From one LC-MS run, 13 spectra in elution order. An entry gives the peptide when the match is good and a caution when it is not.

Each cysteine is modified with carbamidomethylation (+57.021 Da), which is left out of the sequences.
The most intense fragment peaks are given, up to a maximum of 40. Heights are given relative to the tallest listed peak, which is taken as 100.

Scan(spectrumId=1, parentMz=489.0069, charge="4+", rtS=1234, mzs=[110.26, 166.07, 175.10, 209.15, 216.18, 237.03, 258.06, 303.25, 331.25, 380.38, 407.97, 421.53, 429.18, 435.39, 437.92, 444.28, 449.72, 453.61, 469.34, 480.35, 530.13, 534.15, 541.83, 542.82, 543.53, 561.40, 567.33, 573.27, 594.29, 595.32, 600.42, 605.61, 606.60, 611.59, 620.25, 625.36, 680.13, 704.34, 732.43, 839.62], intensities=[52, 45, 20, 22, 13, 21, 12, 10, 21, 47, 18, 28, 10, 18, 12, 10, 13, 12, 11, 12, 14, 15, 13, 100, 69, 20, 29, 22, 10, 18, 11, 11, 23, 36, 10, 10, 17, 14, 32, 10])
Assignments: 175.10 [y1 +R], 331.25 [y2 +R], 166.07 [y2^2], 380.38 [y6^2], 437.92 [y7^2 +D], 542.82 [y9^2 +PI], 611.59 [y10^2 +H], 680.13 [y11^2 +H], 453.61 [y11^3], 530.13 [y13^3 +TQ], 573.27 [y14^3 +E], 237.03 [b2 +HV], 595.32 [b5 +ETQ], 732.43 [b6 +H], 435.39 [b7^2 +H], 209.15 [a2], 704.34 [a6], 567.33 [a5 or y14-18^3]
Match: HVETQHHPIDTVLDRR - 0.99

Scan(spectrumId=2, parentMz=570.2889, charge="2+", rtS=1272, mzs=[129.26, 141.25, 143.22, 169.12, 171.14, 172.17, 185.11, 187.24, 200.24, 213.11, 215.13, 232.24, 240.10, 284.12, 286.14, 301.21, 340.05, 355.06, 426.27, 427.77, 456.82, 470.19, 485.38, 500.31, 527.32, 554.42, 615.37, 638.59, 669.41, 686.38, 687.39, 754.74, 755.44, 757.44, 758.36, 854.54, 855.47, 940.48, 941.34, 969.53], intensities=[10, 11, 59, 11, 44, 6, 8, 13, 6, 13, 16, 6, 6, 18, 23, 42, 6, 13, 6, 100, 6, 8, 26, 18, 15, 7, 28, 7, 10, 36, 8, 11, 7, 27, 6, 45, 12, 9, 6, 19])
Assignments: 301.21 [y3 +PGK], 500.31 [y5 +AQ], 615.37 [y6 +D], 686.38 [y7 +A], 757.44 [y8 +A], 854.54 [y9 +P], 427.77 [y9^2], 969.53 [y10 +D], 485.38 [y10^2], 171.14 [b2 +AV], 286.14 [b3 +D], 187.24 [y2-17], 284.12 [y3-17], 669.41 [y7-17], 143.22 [a2], 426.27 [a5], 687.39 [y7 13C], 758.36 [y8 13C], 855.47 [y9 13C]
Match: AVDPAADAQPGK - 0.99

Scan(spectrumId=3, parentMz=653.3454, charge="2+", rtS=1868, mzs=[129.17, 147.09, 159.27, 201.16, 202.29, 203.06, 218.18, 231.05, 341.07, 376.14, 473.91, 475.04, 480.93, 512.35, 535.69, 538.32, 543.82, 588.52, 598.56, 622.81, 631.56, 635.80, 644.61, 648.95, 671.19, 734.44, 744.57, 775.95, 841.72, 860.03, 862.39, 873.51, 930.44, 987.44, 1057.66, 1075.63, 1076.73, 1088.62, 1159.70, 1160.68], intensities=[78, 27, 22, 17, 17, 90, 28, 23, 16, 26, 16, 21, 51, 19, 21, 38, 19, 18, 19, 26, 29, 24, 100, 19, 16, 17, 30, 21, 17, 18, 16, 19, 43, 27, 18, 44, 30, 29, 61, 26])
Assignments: 147.09 [y1 +K], 218.18 [y2 +A], 376.14 [y4 +GT], 475.04 [y5 +V], 588.52 [y6 +I], 744.57 [y7 +R], 480.93 [y9^2 +TD], 1075.63 [y10 +D], 538.32 [y10^2], 231.05 [b2 +MV], 930.44 [b8], 987.44 [b9 +G], 1088.62 [b10 +T], 1159.70 [b11 +A], 129.17 [y1-18], 201.16 [y2-17], 203.06 [a2], 644.61 [parent-18^2], 1076.73 [y10 13C], 1160.68 [b11 13C]
Match: MVDTDRIVGTAK - 0.99

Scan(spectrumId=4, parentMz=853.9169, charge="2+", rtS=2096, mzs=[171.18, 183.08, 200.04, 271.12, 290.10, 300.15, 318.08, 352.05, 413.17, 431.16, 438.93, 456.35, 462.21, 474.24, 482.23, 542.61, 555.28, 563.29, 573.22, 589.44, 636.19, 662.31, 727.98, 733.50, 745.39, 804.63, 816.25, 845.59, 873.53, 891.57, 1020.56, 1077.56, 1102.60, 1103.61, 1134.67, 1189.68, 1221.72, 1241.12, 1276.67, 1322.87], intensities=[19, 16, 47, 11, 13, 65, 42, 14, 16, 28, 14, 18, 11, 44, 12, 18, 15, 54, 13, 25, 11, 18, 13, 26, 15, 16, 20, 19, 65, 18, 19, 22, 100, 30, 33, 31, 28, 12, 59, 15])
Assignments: 462.21 [y4], 563.29 [y5 +T], 662.31 [y6 +V], 733.50 [y7 +A], 804.63 [y8 +A], 891.57 [y9 +S], 1102.60 [y11 +PN], 1189.68 [y12 +S], 1276.67 [y13 +S], 318.08 [b3 +STE], 431.16 [b4 +I], 816.25 [b8], 171.18 [b2-18], 300.15 [b3-18], 413.17 [b4-18], 290.10 [y2 or a3], 1103.61 [y11 13C]
Match: STEISSPNSAAVTTADR - 0.99

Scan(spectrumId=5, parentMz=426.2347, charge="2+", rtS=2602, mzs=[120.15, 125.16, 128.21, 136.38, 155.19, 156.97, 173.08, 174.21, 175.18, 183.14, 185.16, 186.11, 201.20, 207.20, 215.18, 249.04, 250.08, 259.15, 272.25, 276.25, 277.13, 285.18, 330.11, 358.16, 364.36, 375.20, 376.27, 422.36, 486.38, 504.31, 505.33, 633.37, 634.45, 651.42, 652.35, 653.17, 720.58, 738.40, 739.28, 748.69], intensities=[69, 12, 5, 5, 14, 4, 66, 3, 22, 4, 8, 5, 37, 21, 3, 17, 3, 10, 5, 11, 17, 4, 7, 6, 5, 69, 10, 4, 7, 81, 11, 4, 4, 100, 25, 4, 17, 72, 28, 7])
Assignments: 175.18 [y1 +R], 276.25 [y2 +T], 375.20 [y3 +V], 504.31 [y4 +E], 651.42 [y5 +F], 738.40 [y6 +S], 201.20 [b2 +LS], 259.15 [y2-17], 486.38 [y4-18], 633.37 [y5-18], 183.14 [b2-18], 173.08 [a2], 120.15 [imm F], 376.27 [y3 13C], 505.33 [y4 13C], 652.35 [y5 13C], 739.28 [y6 13C]
Match: LSFEVTR - 0.99

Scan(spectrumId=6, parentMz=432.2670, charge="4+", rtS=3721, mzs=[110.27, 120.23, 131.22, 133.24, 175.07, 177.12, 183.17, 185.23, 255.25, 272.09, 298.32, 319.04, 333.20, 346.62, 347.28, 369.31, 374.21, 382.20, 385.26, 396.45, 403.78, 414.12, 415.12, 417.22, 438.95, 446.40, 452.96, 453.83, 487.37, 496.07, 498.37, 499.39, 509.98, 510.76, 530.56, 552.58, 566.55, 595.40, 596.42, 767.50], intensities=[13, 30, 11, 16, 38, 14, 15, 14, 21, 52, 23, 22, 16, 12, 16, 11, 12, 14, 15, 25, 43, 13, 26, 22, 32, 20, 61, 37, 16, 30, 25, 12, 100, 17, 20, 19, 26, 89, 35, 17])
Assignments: 175.07 [y1 +R], 272.09 [y2 +P], 385.26 [y3 +I], 498.37 [y4 +L], 595.40 [y5 +P], 298.32 [y5^2], 415.12 [y11^3], 767.50 [b7], 452.96 [b8^2 +H], 509.98 [b9^2 +N], 566.55 [b10^2 +I], 185.23 [a2], 596.42 [y5 13C]
Match: IVDRLGLHNIPLIPR - 0.99

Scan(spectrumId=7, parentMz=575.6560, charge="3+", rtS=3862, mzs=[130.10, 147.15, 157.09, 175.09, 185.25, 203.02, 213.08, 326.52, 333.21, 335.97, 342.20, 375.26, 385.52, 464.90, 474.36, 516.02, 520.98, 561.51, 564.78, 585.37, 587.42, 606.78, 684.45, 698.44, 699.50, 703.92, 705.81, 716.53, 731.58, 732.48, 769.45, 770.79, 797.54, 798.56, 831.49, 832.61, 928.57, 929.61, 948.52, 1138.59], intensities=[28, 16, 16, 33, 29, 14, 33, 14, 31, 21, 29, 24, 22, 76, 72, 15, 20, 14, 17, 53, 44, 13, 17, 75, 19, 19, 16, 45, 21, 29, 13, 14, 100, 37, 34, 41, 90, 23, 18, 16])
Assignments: 175.09 [y1 +R], 375.26 [y3 +SI], 474.36 [y4 +V], 587.42 [y5 +I], 716.53 [y6 +E], 831.49 [y7 +D], 928.57 [y8 +P], 464.90 [y8^2], 770.79 [y13^2], 185.25 [b2 +LA], 585.37 [b5 +ERD], 698.44 [b6 +I], 797.54 [b7 +V], 1138.59 [b10 +PDE], 157.09 [a2 or y1-18], 798.56 [b7 13C], 929.61 [y8 13C]
Match: LAERDIVPDEIVSIR - 0.99

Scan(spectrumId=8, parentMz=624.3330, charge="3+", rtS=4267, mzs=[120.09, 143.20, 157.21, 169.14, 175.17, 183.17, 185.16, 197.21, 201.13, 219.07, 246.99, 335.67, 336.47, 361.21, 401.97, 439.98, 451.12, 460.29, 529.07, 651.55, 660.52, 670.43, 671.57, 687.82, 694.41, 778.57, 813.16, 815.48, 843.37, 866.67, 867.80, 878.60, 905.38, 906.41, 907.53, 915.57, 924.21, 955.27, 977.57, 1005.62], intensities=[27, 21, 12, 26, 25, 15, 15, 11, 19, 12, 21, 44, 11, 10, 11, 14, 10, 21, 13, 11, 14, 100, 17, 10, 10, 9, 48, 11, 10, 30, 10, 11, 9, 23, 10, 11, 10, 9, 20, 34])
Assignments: 175.17 [y1 +R], 361.21 [y3 +AD], 460.29 [y4 +V], 670.43 [y6 +PL], 335.67 [y6^2], 866.67 [y8 +PV], 813.16 [y14^2], 906.41 [b7], 1005.62 [b8 +V], 157.21 [y1-18], 120.09 [imm F], 671.57 [y6 13C], 867.80 [y8 13C], 907.53 [b7 13C]
Match: FVIDRDCVPVPLVADR - 0.90

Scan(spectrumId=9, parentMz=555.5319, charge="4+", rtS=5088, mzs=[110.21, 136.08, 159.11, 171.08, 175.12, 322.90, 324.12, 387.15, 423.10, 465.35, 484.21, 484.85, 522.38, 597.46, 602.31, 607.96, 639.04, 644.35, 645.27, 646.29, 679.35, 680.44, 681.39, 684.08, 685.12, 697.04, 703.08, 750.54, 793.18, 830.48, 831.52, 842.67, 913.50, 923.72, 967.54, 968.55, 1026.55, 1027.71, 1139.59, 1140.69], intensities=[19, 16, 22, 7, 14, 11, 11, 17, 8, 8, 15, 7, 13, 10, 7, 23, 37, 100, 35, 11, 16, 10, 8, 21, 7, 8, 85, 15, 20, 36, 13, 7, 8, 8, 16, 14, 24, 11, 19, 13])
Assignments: 175.12 [y1 +R], 387.15 [y3 +PD], 644.35 [y5 +PC], 322.90 [y5^2], 830.48 [y6 +W], 967.54 [y7 +H], 484.21 [y7^2], 597.46 [y9^2 +LI], 793.18 [y12^2 +DLY], 842.67 [y13^2 +V], 607.96 [y14^3 +H], 684.08 [y16^3 +LD], 703.08 [y17^3 +G], 171.08 [b2 +LG], 750.54 [b7], 1026.55 [b9 +LY], 1139.59 [b10 +L], 110.21 [imm H], 136.08 [imm Y], 159.11 [imm W], 645.27 [y5 13C], 831.52 [y6 13C], 1027.71 [b9 13C], 1140.69 [b10 13C]
Match: LGLDHVDLYLIHWPCPDR - 0.99

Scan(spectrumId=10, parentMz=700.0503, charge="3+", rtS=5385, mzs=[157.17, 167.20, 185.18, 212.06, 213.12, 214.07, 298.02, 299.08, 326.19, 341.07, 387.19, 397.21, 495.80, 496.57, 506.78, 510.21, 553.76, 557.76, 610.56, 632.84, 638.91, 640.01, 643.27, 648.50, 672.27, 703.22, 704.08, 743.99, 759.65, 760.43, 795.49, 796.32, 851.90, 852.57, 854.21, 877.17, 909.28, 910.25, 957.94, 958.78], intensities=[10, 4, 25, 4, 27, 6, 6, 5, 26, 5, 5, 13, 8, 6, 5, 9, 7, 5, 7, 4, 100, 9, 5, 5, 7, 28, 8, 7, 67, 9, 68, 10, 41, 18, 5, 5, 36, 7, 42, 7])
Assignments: 495.80 [y9^2], 703.22 [y13^2], 759.65 [y14^2 +L], 506.78 [y14^3], 851.90 [y16^2 +IA], 909.28 [y17^2 +D], 957.94 [y18^2 +P], 185.18 [b2 +IA], 397.21 [b4 +PD], 510.21 [b5 +I], 167.20 [b2-18], 852.57 [a9], 157.17 [a2 or y1-18]
Match: IAPDIALEGLDAMTATALRR - 0.90

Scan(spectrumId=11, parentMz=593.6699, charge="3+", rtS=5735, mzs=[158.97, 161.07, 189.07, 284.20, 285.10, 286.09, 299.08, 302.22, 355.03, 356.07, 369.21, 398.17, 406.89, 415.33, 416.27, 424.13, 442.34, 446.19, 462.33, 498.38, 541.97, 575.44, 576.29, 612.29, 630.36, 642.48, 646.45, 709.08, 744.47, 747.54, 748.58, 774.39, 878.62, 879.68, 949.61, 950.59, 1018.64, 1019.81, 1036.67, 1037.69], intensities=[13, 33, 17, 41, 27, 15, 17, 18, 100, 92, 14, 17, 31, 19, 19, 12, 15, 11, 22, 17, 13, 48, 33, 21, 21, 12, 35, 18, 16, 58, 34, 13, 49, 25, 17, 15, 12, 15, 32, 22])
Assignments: 462.33 [y4], 575.44 [y5 +L], 646.45 [y6 +A], 747.54 [y7 +T], 878.62 [y8 +M], 949.61 [y9 +A], 1036.67 [y10 +S], 189.07 [b2 +TS], 302.22 [b3 +L], 415.33 [b4 +L], 630.36 [b6 +TN], 1018.64 [y10-18], 284.20 [b3-18], 498.38 [b5-18], 612.29 [b6-18], 406.89 [b8-18^2], 442.34 [b9-18^2], 161.07 [a2], 748.58 [y7 13C], 879.68 [y8 13C], 1037.69 [y10 13C]
Match: TSLLTNISAMTALTTLK - 0.99

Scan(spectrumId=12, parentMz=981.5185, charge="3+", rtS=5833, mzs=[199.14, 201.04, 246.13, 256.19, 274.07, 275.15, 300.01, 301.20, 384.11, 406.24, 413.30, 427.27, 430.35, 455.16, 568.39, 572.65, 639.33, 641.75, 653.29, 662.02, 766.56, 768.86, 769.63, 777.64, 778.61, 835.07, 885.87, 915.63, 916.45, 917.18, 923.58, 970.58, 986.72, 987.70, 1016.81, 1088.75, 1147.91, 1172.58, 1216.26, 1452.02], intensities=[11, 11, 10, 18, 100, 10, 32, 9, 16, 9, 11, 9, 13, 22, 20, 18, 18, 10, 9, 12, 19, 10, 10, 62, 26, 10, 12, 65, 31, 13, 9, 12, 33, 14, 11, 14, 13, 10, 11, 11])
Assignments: 246.13 [y2 +AR], 430.35 [y4 +LA], 572.65 [y6 +AA], 915.63 [y10], 986.72 [y11 +A], 777.64 [y18^2], 413.30 [y4-17], 427.27 [b4-17], 916.45 [y10 13C], 987.70 [y11 13C]
Match: DINTGGFIAGSSIGVPGTGAALAGNTAAALAAR - 0.60

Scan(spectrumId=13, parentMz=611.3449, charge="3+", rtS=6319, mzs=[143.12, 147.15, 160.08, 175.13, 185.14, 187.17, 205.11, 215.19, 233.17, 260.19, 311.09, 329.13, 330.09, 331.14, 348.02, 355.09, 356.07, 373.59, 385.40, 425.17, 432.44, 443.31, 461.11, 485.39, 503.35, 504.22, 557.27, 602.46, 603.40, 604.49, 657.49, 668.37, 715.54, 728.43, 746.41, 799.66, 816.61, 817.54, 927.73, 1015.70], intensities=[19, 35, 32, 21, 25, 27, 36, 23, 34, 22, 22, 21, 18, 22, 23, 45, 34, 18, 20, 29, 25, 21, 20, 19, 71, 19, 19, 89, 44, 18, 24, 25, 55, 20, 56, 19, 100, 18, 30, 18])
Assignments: 147.15 [y1 +K], 260.19 [y2 +L], 432.44 [y4 +TA], 503.35 [y5 +A], 602.46 [y6 +V], 715.54 [y7 +L], 816.61 [y8 +T], 1015.70 [y10 +AQ], 233.17 [b2 +MT], 348.02 [b3 +D], 461.11 [b4 +L], 746.41 [b7 +TLA], 485.39 [y5-18], 215.19 [b2-18], 443.31 [b4-18], 728.43 [b7-18], 205.11 [a2], 331.14 [y3 or b3-17], 504.22 [y5 13C], 603.40 [y6 13C]
Match: MTDLTLAAAQTLVATALK - 0.99

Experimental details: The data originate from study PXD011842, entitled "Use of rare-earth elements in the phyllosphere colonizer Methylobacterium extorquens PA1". The sample was prepared from Methylorubrum extorquens PA1. Recorded for this sample: strain: PA1; material: bacterial cells. Cleaved with trypsin. MS/MS on Orbitrap Fusion, fragmentation by HCD. Fragment masses are of low resolution, good to about 0.5 m/z.